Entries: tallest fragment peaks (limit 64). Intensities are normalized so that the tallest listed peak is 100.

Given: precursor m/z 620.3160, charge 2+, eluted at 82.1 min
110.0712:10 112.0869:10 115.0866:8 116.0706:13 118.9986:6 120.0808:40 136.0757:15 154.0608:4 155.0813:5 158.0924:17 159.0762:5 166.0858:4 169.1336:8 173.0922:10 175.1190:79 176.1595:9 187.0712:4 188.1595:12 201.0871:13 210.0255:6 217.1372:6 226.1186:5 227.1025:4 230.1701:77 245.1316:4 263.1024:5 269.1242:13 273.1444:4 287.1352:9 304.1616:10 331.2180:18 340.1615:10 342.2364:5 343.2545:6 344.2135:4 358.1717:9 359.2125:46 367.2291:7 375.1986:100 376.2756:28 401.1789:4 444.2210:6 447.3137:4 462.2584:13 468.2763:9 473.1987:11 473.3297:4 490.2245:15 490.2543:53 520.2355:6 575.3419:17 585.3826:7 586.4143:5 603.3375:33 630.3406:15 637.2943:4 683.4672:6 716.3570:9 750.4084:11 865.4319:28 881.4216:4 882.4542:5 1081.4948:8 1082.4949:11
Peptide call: [TMT6plex]-EMIFN[Deamidated]AER
Confidence in the match: 0.99
Alternatives: -
Modified residues: a TMT 6/10/11-plex tag on the N-terminus and deamidation on N5
Formula: C51[13C]4H87N12[15N]O17S
Error: +0.5 ppm
Bonds covered: 7 of 7
Protein match: Amyloid beta precursor like protein 2 (APLP2, Q06481)
Protein positions: 663-670
Neutral mass: 1238.617 Da
Order not fixed by the main ion series: none
Fragment matches: 175.1190 [y1] | 304.1616 [y2] | 375.1986 [y3] | 490.2245 [y4] | 637.2943 [y5] | 881.4216 [y7] | 359.2125 [b1] | 490.2543 [b2] | 603.3375 [b3] | 750.4084 [b4] | 865.4319 [b5] | 158.0924 [y1-NH3] | 287.1352 [y2-NH3] | 358.1717 [y3-NH3] | 473.1987 [y4-NH3] | 331.2180 [a1] | 462.2584 [a2] | 575.3419 [a3] | 159.0762 [int(N[Deamidated]A-CO)] | 173.0922 [int(AE-CO)] | 187.0712 [int(N[Deamidated]A)] | 201.0871 [int(AE)] | 217.1372 [int(MI-CO)] | 245.1316 [int(MI)] | 263.1024 [int(FN[Deamidated])] | 112.0869 [R-NH3 immonium] | 120.0808 [F immonium] | 230.1701 [cleaved tag]

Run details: The sample was taken from Homo sapiens. Protease: trypsin. MS used: Q Exactive.